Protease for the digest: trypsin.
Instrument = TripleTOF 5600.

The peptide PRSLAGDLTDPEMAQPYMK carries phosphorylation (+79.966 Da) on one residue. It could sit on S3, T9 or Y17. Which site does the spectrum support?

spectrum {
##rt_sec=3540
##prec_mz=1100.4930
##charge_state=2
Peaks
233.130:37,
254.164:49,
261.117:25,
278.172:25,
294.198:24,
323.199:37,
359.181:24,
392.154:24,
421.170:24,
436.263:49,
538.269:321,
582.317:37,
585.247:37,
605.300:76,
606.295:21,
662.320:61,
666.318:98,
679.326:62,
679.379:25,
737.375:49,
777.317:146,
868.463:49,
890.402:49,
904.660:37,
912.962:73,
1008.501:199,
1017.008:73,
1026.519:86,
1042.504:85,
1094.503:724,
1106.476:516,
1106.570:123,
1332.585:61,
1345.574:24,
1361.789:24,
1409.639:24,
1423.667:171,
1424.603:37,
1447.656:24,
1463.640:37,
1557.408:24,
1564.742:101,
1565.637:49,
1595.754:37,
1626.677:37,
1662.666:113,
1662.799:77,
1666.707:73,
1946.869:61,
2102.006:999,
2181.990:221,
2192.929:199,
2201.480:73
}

The position is S3, as in PRS(+79.97)LAGDLTDPEMAQPYMK. The ion evidence from b7 at 777.317, b8 at 890.402 and y12 at 1423.667 matches a modified S3 and not a modification on T9. S3, not Y17, is consistent with y4 at 538.269, y9 at 1094.503 and b10 at 1106.476.

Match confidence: 99%
Labelled peaks:
b2 254.164
b4-H3PO4 436.263
y4 538.269
y5 666.318
y6 737.375
b7 777.317
b8 890.402
b10-H3PO4 1008.501
y9 1094.503
b10 1106.476
b12 1332.585
y12 1423.667
b13 1463.640
b15-H3PO4 1564.742